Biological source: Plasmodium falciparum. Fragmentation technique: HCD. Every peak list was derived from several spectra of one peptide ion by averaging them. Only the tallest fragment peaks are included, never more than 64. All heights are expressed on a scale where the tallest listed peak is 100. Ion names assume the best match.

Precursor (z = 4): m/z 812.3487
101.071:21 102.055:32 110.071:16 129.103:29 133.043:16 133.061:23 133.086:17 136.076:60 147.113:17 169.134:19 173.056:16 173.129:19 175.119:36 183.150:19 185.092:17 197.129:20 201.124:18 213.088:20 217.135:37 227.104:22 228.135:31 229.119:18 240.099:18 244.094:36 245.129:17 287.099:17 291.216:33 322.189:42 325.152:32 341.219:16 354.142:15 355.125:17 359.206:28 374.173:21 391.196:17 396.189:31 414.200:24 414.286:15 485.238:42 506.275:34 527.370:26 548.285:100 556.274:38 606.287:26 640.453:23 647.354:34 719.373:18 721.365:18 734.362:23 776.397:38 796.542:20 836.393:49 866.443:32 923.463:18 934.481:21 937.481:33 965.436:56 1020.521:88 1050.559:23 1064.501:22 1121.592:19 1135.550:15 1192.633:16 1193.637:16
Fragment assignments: y_1 +R (175.12); y_2 +F (322.19); y_4 +PE (548.29); y_5 +V (647.35); y_6 +E (776.40); y_7 +F (923.46); y_8 +P (1020.52); y_9 +D (1135.55); b_2 +[iTRAQ4plex]-DV (359.21); b_3 +F (506.28); b_5 +TN (721.37); b_6 +D (836.39); b_7 +E (965.44); b_8 +V (1064.50); int PFE (374.17); int YVQ (391.20); imm(Q) (101.07); imm(E) (102.06); imm(C(cam)) (133.04); imm(Y) (136.08)
First choice: [iTRAQ4plex]-DVFTNDEVC[Carbamidomethyl]SDS[Phospho]YVQQDPFEVPEFR
ID confidence: less likely
Runners-up: [iTRAQ4plex]-DVFTNDEVC[Carbamidomethyl]S[Phospho]DSYVQQDPFEVPEFR (less likely); [iTRAQ4plex]-DVFTNDEVC[Carbamidomethyl]SDSY[Phospho]VQQDPFEVPEFR (less likely)
The fragments leave the site open.
Organism: Plasmodium falciparum